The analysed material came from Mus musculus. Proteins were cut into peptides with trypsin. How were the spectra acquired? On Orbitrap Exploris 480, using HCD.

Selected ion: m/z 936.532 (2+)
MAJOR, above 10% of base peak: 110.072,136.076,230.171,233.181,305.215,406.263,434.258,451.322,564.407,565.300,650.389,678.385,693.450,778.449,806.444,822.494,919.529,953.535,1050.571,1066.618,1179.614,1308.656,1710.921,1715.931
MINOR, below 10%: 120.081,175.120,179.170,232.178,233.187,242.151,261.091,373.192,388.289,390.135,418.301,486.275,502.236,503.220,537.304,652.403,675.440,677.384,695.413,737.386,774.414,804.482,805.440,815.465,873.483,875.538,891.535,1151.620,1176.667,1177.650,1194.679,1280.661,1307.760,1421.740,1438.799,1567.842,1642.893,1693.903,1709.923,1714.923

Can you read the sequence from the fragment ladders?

With m/z 936.532 and charge 2+, the precursor has a neutral mass of 1871.049 Da.

In the y series, reading runs from the C-terminus and begins at water plus a proton (19.018):
y1 451.322: +432.304 = K(+304.21)
y2 564.407: +113.085 = L/I
y3 693.450: +129.043 = E
y4 822.494: +129.044 = E
y5 953.535: +131.041 = M
y6 1066.618: +113.083 = L/I
y7 1194.679: +128.061 = Q
y8 1307.760: +113.081 = L/I
y9 1438.799: +131.039 = M
Remaining mass between the last y ion and MH+: 433.26 = E with the terminal +304.21

b ladder from the N-terminus, baseline proton = 1.007:
b1 434.258: +433.251 = E with the terminal +304.21
b2 565.300: +131.042 = M
b3 678.385: +113.085 = L/I
b4 806.444: +128.059 = Q
b5 919.529: +113.085 = L/I
b6 1050.571: +131.042 = M
b7 1179.614: +129.043 = E
b8 1308.656: +129.042 = E
b9 1421.740: +113.084 = L/I
Interval from the last b ion to the full peptide (MH+ less H2O): 432.31 = K(+304.21)

Peptide: (tmtpro)-EMLQIMEEIK(tmtpro) | calculated mass: 1871.039 Da. Caveat: nothing in these steps tells L from I.

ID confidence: 0.99
Assignments: 451.322 (y1), 564.407 (y2), 693.450 (y3), 822.494 (y4), 953.535 (y5), 1066.618 (y6), 1194.679 (y7), 1307.760 (y8), 1438.799 (y9), 434.258 (b1), 565.300 (b2), 678.385 (b3), 806.444 (b4), 919.529 (b5), 1050.571 (b6), 1179.614 (b7), 1308.656 (b8), 1421.740 (b9), 675.440 (y3-H2O), 804.482 (y4-H2O), 1176.667 (y7-H2O), 1177.650 (y7-NH3), 406.263 (a1), 537.304 (a2), 650.389 (a3), 778.449 (a4), 891.535 (a5), 1151.620 (a7), 1280.661 (a8), 242.151 (int LQ), 261.091 (int ME), 373.192 (int MLQ), 390.135 (int MEE), 486.275 (int MLQI), 502.236 (int QIME), 503.220 (int IMEE), 305.215 (tag ion)